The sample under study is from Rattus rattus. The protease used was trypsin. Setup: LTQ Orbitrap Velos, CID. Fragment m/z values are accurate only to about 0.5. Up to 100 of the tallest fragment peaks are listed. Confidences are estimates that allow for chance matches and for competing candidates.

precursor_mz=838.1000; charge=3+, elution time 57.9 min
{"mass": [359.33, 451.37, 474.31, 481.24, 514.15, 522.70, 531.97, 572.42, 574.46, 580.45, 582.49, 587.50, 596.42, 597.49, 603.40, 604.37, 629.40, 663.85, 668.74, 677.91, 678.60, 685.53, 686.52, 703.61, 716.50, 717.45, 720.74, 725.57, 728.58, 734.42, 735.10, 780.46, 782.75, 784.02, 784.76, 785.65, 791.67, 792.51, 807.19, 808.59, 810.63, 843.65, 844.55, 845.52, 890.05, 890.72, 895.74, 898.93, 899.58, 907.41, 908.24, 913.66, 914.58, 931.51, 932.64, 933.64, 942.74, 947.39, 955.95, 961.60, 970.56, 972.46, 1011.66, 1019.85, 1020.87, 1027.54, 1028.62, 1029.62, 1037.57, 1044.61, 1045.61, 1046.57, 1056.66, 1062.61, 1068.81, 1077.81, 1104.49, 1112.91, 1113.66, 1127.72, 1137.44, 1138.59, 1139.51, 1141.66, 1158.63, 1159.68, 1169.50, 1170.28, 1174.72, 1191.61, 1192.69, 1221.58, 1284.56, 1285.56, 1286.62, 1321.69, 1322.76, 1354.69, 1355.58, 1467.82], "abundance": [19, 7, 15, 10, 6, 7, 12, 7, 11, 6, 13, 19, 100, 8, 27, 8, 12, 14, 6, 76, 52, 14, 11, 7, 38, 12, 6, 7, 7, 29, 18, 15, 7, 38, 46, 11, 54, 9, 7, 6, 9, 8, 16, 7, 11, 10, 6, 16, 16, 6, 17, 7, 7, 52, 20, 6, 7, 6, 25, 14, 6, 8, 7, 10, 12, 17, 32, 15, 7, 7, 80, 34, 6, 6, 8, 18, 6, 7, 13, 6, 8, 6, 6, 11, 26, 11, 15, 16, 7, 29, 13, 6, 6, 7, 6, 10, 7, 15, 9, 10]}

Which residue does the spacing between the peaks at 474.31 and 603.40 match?
Here the gap is 129.09, a match for glutamate (E) with its residue mass of 129.04.

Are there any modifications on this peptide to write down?
Yes, namely an iTRAQ 8-plex tag on the N-terminus.

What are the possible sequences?
[iTRAQ8plex]-RLEEETEYLNSQLEDAIR
Probability: 99%
Alternative assignments: none found

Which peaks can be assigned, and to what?
- b7^2, 596.42
- y9, 1045.61
- b8^2, 677.91
- b10^2, 791.67
- y8, 931.51
- y6, 716.50
- y9+i, 1046.57
- y9-NH3, 1028.62
- b9^2, 734.42
- b7, 1191.61
- y5, 603.40
- y10, 1158.63
- y8+i, 932.64
- y3, 359.33
- b15^2, 1077.81
- y7, 844.55
- b12^2, 898.93
- b8, 1354.69
- y4, 474.31
- y9-NH3+i, 1029.62
- b5, 961.60
- b3-H2O, 685.53
- b7+i, 1192.69
- b6^2, 531.97
- y6+i, 717.45
- y10+i, 1159.68
- b12-H2O^2, 890.05
- b2, 574.46
- y10-NH3, 1141.66
- b9, 1467.82
- y11, 1321.69
- b8+i, 1355.58
- b15-H2O^2, 1068.81
- y5+i, 604.37
- y11+i, 1322.76
- y8-NH3, 914.58
- b3, 703.61
- b6-H2O, 1044.61
- b7-NH3, 1174.72
- y7+i, 845.52
- b6, 1062.61

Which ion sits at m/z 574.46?
m/z 574.46, ion b2, the first 2 residues (RL), charge 1+.